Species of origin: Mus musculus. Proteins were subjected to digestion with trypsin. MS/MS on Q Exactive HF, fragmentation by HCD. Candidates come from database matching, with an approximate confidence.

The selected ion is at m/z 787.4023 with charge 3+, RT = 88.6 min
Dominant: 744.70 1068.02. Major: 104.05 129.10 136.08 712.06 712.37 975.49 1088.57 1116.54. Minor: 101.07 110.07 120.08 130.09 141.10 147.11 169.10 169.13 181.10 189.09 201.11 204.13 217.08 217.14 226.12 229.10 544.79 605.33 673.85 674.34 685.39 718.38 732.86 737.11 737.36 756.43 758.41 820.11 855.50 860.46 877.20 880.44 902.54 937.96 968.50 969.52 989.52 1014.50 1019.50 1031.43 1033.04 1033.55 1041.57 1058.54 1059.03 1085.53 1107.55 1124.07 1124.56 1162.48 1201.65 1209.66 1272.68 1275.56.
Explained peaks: y1 at 147.11; y2 at 204.13; y11^2 at 673.85; y17^2 at 1058.54; y18^2 at 1124.07; b8 at 1014.50; b18^2 at 1107.55; y1-H2O at 129.10; y1-NH3 at 130.09; a2 at 217.14; immonium Q at 101.07; immonium M at 104.05; immonium F at 120.08; immonium Y at 136.08
Top candidate: IMDQQRLEPEFFRVGFYGK [very likely, 90%]
Modified residues: none
Elemental formula: C109H162N28O29S
Calculated mass: 2359.1783 Da
Cleavages seen: 5 of 18
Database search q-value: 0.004
Taxon: Mus musculus
Order not fixed by the main ion series: D3-E8, P9-Y17
Further peaks fit a co-eluting peptide: MPPYDEETQAIIDAAQEARSK (3+, m/z 788.38): b2 at 229.10; y8 at 860.46; y9 at 975.49; y10 at 1088.57; b10 at 1162.48; y11 at 1201.65; b11 at 1275.56